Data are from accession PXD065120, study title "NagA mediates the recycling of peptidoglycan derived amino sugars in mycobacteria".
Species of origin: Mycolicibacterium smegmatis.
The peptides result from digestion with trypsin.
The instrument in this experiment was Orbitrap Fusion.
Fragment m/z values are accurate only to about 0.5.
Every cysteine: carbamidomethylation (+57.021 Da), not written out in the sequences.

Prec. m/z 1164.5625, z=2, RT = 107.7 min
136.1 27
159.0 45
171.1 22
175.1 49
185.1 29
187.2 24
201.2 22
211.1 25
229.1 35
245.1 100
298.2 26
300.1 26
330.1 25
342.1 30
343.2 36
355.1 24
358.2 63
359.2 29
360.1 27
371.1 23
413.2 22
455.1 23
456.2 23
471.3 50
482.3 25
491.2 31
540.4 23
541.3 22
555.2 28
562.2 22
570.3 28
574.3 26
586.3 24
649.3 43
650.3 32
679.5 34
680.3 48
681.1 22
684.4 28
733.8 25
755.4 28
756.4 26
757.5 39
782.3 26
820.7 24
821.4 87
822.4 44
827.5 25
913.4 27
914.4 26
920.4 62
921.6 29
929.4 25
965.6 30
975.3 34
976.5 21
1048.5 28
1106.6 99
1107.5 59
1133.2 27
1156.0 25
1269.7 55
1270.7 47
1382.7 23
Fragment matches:
m/z 175.1: y1
m/z 491.2: y5
m/z 562.2: y6
m/z 649.3: y7
m/z 821.4: y9
m/z 920.4: y10
m/z 1106.6: y11
m/z 1269.7: y12
m/z 1382.7: y13
m/z 245.1: b2
m/z 358.2: b3
m/z 471.3: b4
m/z 586.3: b5
m/z 229.1: y2-NH3
m/z 782.3: b7-NH3
m/z 929.4: b8-NH3
m/z 330.1: a3
m/z 136.1: Imm-Y
m/z 159.0: Imm-W
m/z 822.4: y9 isotope
m/z 921.6: y10 isotope
m/z 1107.5: y11 isotope
m/z 1270.7: y12 isotope
Candidates, best first:
1. DELLDNVM(ox)LYWVTASAASSAR (0.99)
Mods: oxidation on M8; Molecular formula: C101H158N26O35S; Theoretical neutral mass: 2327.1104 Da; Share of listed intensity explained: 49%; Bond coverage: 13 of 20; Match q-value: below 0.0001